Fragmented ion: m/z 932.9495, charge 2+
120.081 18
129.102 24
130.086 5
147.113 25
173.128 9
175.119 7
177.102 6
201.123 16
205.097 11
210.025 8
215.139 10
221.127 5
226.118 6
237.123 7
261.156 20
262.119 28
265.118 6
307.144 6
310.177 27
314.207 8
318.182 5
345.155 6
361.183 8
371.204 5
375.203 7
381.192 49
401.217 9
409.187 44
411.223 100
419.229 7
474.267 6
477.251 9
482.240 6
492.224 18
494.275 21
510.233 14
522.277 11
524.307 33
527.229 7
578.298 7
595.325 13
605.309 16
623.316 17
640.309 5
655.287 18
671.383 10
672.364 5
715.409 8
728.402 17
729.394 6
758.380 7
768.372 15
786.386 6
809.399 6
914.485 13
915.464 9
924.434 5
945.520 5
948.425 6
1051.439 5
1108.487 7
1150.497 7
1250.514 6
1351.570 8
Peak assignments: 147.113 = y1 | 129.102 = y1-H2O | 261.156 = y2 | 120.081 = Imm-F | 715.409 = y6 | 758.380 = y13++ | 1150.497 = b10 | 474.267 = y4 | 1051.439 = b9 | 945.520 = y8 | 221.127 = a2 | 924.434 = precursor-NH3++ | 130.086 = y1-NH3
Possible identities:
* FTTGDFNHMVLQNVNK (fairly high)
Modifications: none; Elemental formula: C82H125N23O25S; Matched intensity: 17%; Bond coverage: 7 of 15; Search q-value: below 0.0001; Source protein: V-type proton ATPase subunit D (DPMN_094785, A0A9D4L813); Protein positions: 74-89; Stretches of unproven order: F1-T3, G4-H8, L11-Q12, N13-V14

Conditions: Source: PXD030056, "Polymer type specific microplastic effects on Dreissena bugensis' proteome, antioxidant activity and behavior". Organism of origin: Dreissena rostriformis bugensis. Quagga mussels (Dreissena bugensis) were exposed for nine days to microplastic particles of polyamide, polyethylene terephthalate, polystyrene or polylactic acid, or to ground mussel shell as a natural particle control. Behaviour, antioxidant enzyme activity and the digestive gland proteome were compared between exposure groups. Protease used: trypsin. The peptides were measured on Q Exactive HF-X.